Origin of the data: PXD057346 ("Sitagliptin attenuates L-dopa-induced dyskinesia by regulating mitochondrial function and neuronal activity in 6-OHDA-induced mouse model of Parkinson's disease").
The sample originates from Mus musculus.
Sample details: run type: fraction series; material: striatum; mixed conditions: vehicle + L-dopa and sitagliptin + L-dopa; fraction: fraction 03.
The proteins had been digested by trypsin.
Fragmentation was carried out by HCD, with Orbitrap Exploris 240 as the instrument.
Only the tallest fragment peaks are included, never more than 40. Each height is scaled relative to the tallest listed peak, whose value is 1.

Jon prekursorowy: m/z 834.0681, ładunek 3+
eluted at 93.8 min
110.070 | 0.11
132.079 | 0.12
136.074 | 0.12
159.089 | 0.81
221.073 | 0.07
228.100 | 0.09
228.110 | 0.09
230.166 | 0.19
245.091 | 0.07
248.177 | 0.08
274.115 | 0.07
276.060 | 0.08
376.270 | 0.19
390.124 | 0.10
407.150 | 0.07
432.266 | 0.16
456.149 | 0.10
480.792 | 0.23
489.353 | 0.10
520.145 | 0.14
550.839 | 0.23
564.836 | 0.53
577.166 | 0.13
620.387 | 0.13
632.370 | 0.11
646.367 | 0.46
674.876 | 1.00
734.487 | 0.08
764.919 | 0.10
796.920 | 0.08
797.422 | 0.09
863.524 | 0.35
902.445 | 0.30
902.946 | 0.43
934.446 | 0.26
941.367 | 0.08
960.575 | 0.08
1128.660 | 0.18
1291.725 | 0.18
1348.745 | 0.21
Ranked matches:
* (tmt)-FK(tmt)EPPAYGPM(ox)C(cam)DILWSD [probable]
Chemical formula: C109[13C]8H172N22[15N]2O32S2; Error: -15.8 ppm; Bonds covered: 10 of 16; Cleavage: one end was not made by the enzyme
Labelled peaks: 221.073 is y2, 407.150 is y3, 734.487 is b2, 863.524 is b3, 432.266 is b3(2+), 960.575 is b4, 480.792 is b4(2+), 1128.660 is b6, 564.836 is b6(2+), 1291.725 is b7, 646.367 is b7(2+), 1348.745 is b8, 674.876 is b8(2+), 796.920 is b10(2+), 934.446 is b12(2+), 245.091 is internal PM(ox), 274.115 is internal WS, 276.060 is internal C(cam)D, 520.145 is internal PM(ox)C(cam)D, 136.074 is Imm-Y, 159.089 is Imm-W, 230.166 is tag ion, 797.422 is b10(2+)+i